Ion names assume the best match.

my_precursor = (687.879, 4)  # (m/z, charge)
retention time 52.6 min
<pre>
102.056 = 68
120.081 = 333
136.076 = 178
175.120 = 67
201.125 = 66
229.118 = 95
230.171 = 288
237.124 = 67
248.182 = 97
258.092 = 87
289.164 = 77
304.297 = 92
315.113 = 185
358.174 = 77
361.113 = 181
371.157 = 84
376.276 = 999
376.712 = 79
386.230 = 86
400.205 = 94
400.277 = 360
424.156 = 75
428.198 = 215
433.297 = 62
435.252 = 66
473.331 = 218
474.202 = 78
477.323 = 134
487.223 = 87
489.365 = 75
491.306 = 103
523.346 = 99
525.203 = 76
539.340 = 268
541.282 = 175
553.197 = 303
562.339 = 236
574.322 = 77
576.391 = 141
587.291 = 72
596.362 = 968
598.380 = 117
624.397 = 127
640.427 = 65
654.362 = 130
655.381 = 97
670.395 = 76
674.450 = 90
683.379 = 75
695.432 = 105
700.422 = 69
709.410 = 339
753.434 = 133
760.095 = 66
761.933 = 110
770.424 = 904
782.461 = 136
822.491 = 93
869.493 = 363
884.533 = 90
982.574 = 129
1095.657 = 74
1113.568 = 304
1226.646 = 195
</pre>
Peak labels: y(1)+ +K[+229.1629] (376.276), y(2)+ +Y (539.340), y(3)+ +G (596.362), y(4)+ +V (695.432), y(5)+ +S (782.461), y(6)++ +S (435.252), y(7)+ +L (982.574), y(8)+ +L (1095.657), y(12)++ (761.933), b(2)+ +[+229.1629]-AV (400.277), b(4)+ +PT (598.380), b(6)+ +GD (770.424), b(7)+ +V (869.493), b(9)+ +ED (1113.568), b(10)+ +L (1226.646), precursor-H2O++++ (683.379), LS internal (201.125), VE internal (229.118), PC[+57.0215] internal (258.092), PC[+57.0215]G internal (315.113), PTGD internal (371.157), LPC[+57.0215]G internal (428.198), PC[+57.0215]GLL internal (541.282), PC[+57.0215]GLLL internal (654.362), imm E (102.056), imm Y (136.076), cleaved tag (230.171)
First choice: [+229.1629]-AVPTGDVEDLPC[+57.0215]GLLLSSVGYK[+229.1629]
Conf.: near certain
Close rivals: none close
Molecular formula: C117[13C]8H204N26[15N]2O38S
Calculated monoisotopic mass: 2747.4821 Da
Matched intensity: 61%
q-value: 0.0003
Order not shown by the fragments: A1-V2, P3-T4, G5-D6, E8-D9, P11-L14

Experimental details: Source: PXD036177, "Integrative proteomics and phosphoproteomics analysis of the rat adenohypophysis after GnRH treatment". Taxonomy: Rattus norvegicus. The sample: material: adenohypophysis; multiplexed conditions: negative control and GnRH (gonadorelin) treated. Protease used: trypsin. The instrument in this experiment was Q Exactive HF; ions were fragmented by HCD.